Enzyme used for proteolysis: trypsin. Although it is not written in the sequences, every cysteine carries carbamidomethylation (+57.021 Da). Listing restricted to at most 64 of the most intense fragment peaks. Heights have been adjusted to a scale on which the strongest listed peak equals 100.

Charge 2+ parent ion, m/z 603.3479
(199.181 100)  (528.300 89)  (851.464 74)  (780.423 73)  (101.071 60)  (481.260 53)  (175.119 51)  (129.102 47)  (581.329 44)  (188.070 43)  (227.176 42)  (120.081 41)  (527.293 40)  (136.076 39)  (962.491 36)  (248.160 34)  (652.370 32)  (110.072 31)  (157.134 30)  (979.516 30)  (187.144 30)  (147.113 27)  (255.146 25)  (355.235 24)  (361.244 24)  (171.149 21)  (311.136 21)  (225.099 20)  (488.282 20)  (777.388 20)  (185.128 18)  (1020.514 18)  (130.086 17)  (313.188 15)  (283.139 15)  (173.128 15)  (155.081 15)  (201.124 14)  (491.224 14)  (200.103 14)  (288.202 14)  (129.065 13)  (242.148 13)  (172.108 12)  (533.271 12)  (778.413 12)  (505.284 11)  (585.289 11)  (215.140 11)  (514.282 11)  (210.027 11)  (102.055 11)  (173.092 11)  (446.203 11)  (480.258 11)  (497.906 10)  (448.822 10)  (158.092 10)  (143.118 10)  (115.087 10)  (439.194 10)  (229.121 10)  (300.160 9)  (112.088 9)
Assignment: LLQAGAAGYLTK
Chance of being right: 99%
Theoretical neutral mass: 1204.6816 Da; Cleavages seen: 8 of 11; Stretches of unproven order: G5-A6, G8-Y9
Fragment matches:
(199.181 100)[a2]  (528.300 89)[?]  (851.464 74)[y9]  (780.423 73)[y8]  (101.071 60)[Imm-Q]  (481.260 53)[y10-H2O^2]  (175.119 51)[?]  (129.102 47)[y1-H2O]  (581.329 44)[y5]  (188.070 43)[?]  (227.176 42)[b2]  (120.081 41)[?]  (527.293 40)[?]  (136.076 39)[Imm-Y]  (962.491 36)[y10-NH3]  (248.160 34)[y2]  (652.370 32)[y6]  (110.072 31)[?]  (157.134 30)[?]  (979.516 30)[y10]  (187.144 30)[?]  (147.113 27)[y1]  (255.146 25)[?]  (355.235 24)[b3]  (361.244 24)[y3]  (171.149 21)[?]  (311.136 21)[?]  (225.099 20)[?]  (488.282 20)[?]  (777.388 20)[?]  (185.128 18)[?]  (1020.514 18)[?]  (130.086 17)[y1-NH3]  (313.188 15)[int LQA]  (283.139 15)[?]  (173.128 15)[?]  (155.081 15)[?]  (201.124 14)[?]  (491.224 14)[?]  (200.103 14)[int AGA]  (288.202 14)[?]  (129.065 13)[?]  (242.148 13)[?]  (172.108 12)[?]  (533.271 12)[?]  (778.413 12)[?]  (505.284 11)[?]  (585.289 11)[?]  (215.140 11)[?]  (514.282 11)[?]  (210.027 11)[?]  (102.055 11)[?]  (173.092 11)[?]  (446.203 11)[?]  (480.258 11)[?]  (497.906 10)[?]  (448.822 10)[?]  (158.092 10)[?]  (143.118 10)[?]  (115.087 10)[?]  (439.194 10)[?]  (229.121 10)[?]  (300.160 9)[?]  (112.088 9)[?]